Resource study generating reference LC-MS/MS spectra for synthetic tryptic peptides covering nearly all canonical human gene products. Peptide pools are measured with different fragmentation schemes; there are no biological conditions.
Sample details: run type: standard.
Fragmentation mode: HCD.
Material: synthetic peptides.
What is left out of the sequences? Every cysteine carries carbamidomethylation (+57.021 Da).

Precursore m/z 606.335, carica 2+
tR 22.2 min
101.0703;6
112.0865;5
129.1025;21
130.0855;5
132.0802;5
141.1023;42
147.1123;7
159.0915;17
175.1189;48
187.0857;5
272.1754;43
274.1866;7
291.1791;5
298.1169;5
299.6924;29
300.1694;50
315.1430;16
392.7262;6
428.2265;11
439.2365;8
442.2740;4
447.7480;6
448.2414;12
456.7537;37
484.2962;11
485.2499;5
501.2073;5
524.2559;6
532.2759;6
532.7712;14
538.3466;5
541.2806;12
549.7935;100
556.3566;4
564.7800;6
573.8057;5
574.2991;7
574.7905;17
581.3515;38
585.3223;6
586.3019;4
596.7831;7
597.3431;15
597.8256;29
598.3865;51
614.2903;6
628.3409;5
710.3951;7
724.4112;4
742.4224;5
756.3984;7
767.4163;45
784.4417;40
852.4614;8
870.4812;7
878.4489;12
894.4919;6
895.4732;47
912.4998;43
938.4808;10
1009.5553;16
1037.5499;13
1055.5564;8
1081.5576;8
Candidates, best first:
1. IWQGEPARVR (confident, 99%)
Molecular formula: C54H86N18O14 | Backbone bonds with an ion: 7 of 9 | Precursor neutral mass: 1210.655 Da | Residues whose order the peaks leave open: P6-R8
Peak identities:
101.07  imm(Q)
112.09  imm(R-NH3)
159.09  imm(W)
175.12  y1
272.18  a2
274.19  y2
291.18  y5-NH3++
299.69  y5++
300.17  b2
315.14  int(WQ)
392.73  y7++
428.23  b3
447.75  y8-H2O++
448.24  y8-NH3++
456.75  y8++
484.30  y4-NH3
485.25  b4
501.21  int(WQGE)
541.28  y9-NH3++
549.79  y9++
581.35  y5-NH3
586.30  a5
597.83  precursor-NH3++
614.29  b5
710.40  y6-NH3
767.42  y7-NH3
784.44  y7
894.49  y8-H2O
895.47  y8-NH3
912.50  y8
938.48  b8
1009.56  a9
1037.55  b9
1081.56  y9-NH3